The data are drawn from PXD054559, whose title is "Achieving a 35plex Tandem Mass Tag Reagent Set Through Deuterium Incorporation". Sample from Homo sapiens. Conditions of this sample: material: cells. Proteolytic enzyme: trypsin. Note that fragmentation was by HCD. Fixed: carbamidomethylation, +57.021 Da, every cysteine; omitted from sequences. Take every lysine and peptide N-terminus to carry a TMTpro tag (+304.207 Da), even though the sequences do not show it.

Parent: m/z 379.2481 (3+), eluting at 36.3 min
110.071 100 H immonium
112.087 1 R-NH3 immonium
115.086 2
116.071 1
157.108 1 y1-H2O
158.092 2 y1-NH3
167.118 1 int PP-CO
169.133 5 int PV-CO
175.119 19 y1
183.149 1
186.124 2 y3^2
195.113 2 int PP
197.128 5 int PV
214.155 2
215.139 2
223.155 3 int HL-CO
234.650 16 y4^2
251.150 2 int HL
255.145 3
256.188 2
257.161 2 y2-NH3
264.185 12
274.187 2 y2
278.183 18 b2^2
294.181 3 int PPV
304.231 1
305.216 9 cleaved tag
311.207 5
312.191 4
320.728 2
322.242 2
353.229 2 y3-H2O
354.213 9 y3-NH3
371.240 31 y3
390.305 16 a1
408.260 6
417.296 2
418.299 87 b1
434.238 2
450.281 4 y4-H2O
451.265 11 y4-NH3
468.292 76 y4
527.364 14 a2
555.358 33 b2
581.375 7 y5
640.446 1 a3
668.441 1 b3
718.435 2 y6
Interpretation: LHLPPVR [very high]
Theoretical neutral mass: 1134.7198 Da
Precursor error: +2.3 ppm
Share of listed intensity explained: 91%
Bonds covered: 6 of 6
Protein: Alpha-2-macroglobulin receptor-associated protein (LRPAP1, P30533)
Observed mass: 1134.722 Da
Order not shown by the fragments: none